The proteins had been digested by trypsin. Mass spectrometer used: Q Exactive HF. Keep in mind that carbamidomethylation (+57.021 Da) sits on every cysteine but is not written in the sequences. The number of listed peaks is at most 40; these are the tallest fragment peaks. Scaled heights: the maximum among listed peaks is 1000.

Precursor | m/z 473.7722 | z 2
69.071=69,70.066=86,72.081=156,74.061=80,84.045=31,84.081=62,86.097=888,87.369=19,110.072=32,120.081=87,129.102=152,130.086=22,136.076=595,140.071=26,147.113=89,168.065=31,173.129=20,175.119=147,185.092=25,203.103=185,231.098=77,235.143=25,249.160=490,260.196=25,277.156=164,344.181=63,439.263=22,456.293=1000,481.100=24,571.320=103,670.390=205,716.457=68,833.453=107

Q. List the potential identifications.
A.
#1 IYVDPAIR (prob. 0.99)

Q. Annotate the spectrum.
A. {"y1": 175.119, "y4": 456.293, "y5": 571.320, "y6": 670.390, "y7": 833.453, "b2": 277.156, "y4-17": 439.263, "a2": 249.160, "imm(P)": 70.066, "imm(V)": 72.081, "imm(L/I)": 86.097, "imm(Y)": 136.076}

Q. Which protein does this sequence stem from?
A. Hypothetical MoxR-like ATPase (MLI01_00740, A0A4Y4B2X2, Microbacterium maritypicum), residues 258 to 265 (not unique: other genes encoding it, 2).

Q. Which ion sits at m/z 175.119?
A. mz=175.119; ion=y1; description=the last residue (R), charge 1+

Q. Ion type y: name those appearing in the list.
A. y1, y4, y5, y6 and y7.

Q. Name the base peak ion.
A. The peak at m/z 456.293 belongs to y4, i.e. the last 4 residues (PAIR), charge 1+.